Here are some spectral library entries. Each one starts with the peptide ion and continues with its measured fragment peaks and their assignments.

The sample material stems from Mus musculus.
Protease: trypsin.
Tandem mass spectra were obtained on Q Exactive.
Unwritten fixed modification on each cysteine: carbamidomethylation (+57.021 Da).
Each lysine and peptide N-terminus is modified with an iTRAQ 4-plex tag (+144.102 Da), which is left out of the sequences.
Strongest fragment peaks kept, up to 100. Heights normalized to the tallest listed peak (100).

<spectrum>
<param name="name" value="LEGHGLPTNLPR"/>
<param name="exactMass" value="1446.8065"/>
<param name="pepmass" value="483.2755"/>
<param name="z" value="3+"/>
<mz_values>110.071 120.081 136.076 143.118 145.108 145.114 158.092 163.119 167.093 171.113 175.119 181.097 183.149 195.088 199.108 207.124 211.144 216.098 228.182 230.198 235.119 241.645 246.156 247.108 255.145 258.193 269.186 272.172 276.163 277.164 280.178 283.184 288.203 290.174 290.661 291.162 291.214 295.140 304.704 305.675 313.151 318.672 319.172 319.672 331.189 340.195 340.697 345.224 348.237 349.203 353.211 362.217 368.229 376.215 379.211 381.152 385.257 387.236 392.263 398.239 404.299 412.189 420.757 421.258 423.200 426.234 443.751 444.258 456.276 457.746 491.241 499.299 505.347 508.248 513.788 515.332 522.269 533.342 536.284 553.322 579.337 581.318 595.322 600.347 610.335 634.390 638.338 651.864 679.391 680.378 696.405 697.400 723.428 751.423 767.442 820.470 867.505 882.470 899.426 1045.531</mz_values>
<intensity_values>36.0 5.8 21.3 4.0 27.6 3.7 4.8 11.5 4.1 8.5 22.8 3.6 5.1 3.9 3.8 4.8 3.9 4.3 4.3 6.5 9.7 15.0 6.4 3.9 21.7 10.4 4.2 16.6 6.5 96.9 13.2 4.7 8.6 14.1 5.1 100.0 50.9 7.0 4.2 15.1 16.4 3.5 4.0 49.9 4.7 3.6 45.5 11.6 4.0 9.2 4.5 13.5 3.8 13.1 5.4 4.1 5.7 5.3 13.7 7.6 28.3 3.7 3.8 5.9 3.8 6.7 6.1 30.2 30.2 4.2 4.7 25.4 10.1 4.6 3.8 7.7 5.2 10.4 15.1 14.2 32.4 9.5 10.6 44.5 9.2 14.0 30.6 9.7 8.3 8.4 6.9 96.0 6.0 4.5 12.5 32.1 6.0 3.9 4.1 3.8</intensity_values>
<ion>"imm H" "" "" "internal GL-CO" "intact tag" "" "y_1-NH3" "" "internal GH-CO" "internal GL" "y_1" "internal PT-H2O" "internal LP-CO" "internal GH" "internal PT" "" "internal LP" "internal TN" "" "a_1" "" "" "" "" "y_2-NH3" "b_1" "" "y_2" "" "" "" "" "" "" "" "b_4 2+" "" "internal PTN-H2O" "" "" "internal PTN" "" "" "b_5 2+" "" "y_6-H2O 2+" "" "" "" "y_6 2+" "" "" "y_3-NH3" "b_6 2+" "" "internal EGHG" "y_3" "b_2" "" "" "" "" "" "" "" "internal LPTN" "" "b_3" "" "" "" "y_4" "" "" "" "" "" "" "" "a_4" "" "b_4" "" "y_5" "" "" "b_5" "" "y_6-H2O" "y_6-NH3" "" "y_6" "a_6" "b_6" "" "" "y_8" "" "" ""</ion>
</spectrum>
How sure: near certain, 99%

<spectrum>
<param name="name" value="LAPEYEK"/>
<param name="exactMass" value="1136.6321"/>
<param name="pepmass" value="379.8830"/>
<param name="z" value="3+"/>
<mz_values>101.088 102.055 110.071 112.087 119.049 120.081 130.065 136.076 143.103 143.109 145.108 145.114 147.044 156.113 157.097 158.092 159.092 163.118 169.097 173.129 175.119 185.092 188.150 199.108 199.181 201.627 202.087 215.103 216.145 227.103 228.182 230.198 231.157 232.140 244.177 244.617 246.193 247.108 252.109 255.145 258.193 259.152 260.136 265.119 265.154 271.176 274.190 288.203 289.213 290.212 291.215 293.113 298.139 301.199 301.235 308.670 321.156 327.228 328.186 329.230 344.205 349.241 356.241 359.205 360.200 361.239 362.161 385.257 388.195 388.266 390.283 401.288 402.247 404.299 420.258 426.283 444.292 472.289 473.322 479.273 491.331 500.356 501.317 507.270 514.300 517.383 523.264 527.332 547.301 551.259 555.326 583.322 588.384 602.366 613.368 614.329 614.403 615.383 616.451 694.354</mz_values>
<intensity_values>1.4 8.6 15.3 1.5 6.2 2.7 1.3 100.0 1.5 1.5 28.8 2.9 1.7 1.9 1.5 5.2 2.6 7.1 1.4 1.6 20.4 1.5 3.1 1.9 1.3 1.7 2.1 2.0 1.3 3.8 4.8 6.6 2.0 1.8 1.3 1.8 6.9 1.3 1.2 1.5 15.7 11.7 4.6 3.3 3.3 4.3 1.6 4.7 4.1 2.7 94.0 1.2 1.3 3.4 3.8 1.8 1.4 1.4 1.8 39.7 3.5 1.6 1.6 7.7 9.5 4.7 1.9 1.2 23.1 2.7 1.2 1.8 25.7 14.3 23.1 1.3 1.5 3.7 1.3 2.5 11.9 6.2 6.5 1.4 2.0 1.3 6.5 5.1 2.0 11.9 10.9 6.6 2.6 1.4 2.3 2.3 1.9 12.3 2.3 2.4</intensity_values>
<ion>"" "imm E" "" "" "" "" "" "imm Y" "" "" "intact tag" "" "" "" "" "" "" "" "internal AP" "" "" "" "" "internal PE-CO" "" "y_2-H2O 2+" "" "" "" "internal PE" "" "a_1" "" "" "" "" "" "" "" "" "b_1" "" "" "internal EY-CO" "" "" "y_1-NH3" "" "" "" "y_1" "internal EY" "internal APE" "" "a_2" "" "" "" "" "b_2" "" "" "" "" "" "" "" "" "" "" "" "" "y_2-H2O" "" "y_2" "b_3" "" "" "" "" "" "" "" "" "" "" "" "a_4" "" "" "b_4" "y_3" "" "" "" "" "" "" "" "y_4-H2O"</ion>
</spectrum>
How sure: near certain, 98%